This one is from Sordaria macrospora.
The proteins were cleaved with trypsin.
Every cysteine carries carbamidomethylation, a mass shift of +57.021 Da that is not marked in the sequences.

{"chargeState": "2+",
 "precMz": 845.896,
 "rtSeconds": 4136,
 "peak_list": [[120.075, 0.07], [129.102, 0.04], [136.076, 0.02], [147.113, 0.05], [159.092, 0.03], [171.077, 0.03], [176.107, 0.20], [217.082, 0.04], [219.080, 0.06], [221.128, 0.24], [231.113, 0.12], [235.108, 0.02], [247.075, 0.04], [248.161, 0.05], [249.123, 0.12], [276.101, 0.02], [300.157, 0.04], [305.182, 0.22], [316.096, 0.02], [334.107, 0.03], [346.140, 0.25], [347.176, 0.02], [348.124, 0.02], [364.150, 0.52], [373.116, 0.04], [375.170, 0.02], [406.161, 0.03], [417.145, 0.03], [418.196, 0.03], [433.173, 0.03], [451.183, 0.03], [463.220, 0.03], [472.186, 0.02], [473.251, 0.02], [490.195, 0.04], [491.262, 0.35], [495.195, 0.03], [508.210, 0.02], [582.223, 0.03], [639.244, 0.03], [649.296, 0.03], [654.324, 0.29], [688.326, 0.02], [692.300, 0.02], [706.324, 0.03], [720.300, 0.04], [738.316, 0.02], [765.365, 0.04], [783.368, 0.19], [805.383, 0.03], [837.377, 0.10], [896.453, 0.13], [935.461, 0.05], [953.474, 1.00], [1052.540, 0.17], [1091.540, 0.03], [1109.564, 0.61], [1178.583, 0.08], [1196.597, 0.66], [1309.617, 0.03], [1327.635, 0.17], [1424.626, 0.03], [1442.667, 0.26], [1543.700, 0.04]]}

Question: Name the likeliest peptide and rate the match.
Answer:
- FTDMSGVGLEYWGTK [0.99]

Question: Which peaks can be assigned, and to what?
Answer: 147.113 = y1, 248.161 = y2, 305.182 = y3, 491.262 = y4, 654.324 = y5, 783.368 = y6, 896.453 = y7, 953.474 = y8, 1052.540 = y9, 1109.564 = y10, 1196.597 = y11, 1327.635 = y12, 1442.667 = y13, 1543.700 = y14, 249.123 = b2, 364.150 = b3, 495.195 = b4, 582.223 = b5, 639.244 = b6, 738.316 = b7, 129.102 = y1-H2O, 473.251 = y4-H2O, 935.461 = y8-H2O, 1178.583 = y11-H2O, 1309.617 = y12-H2O, 231.113 = b2-H2O, 346.140 = b3-H2O, 720.300 = b7-H2O, 221.128 = a2, 837.377 = precursor-NH3^2, 217.082 = internal TD, 219.080 = internal MS, 247.075 = internal DM, 276.101 = internal MSG, 300.157 = internal GLE, 316.096 = internal DMS-H2O, 334.107 = internal DMS, 348.124 = internal TDM, 375.170 = internal MSGV, 463.220 = internal GLEY, 136.076 = Y immonium, 159.092 = W immonium

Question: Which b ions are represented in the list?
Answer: b2, b3, b4, b5, b6 and b7.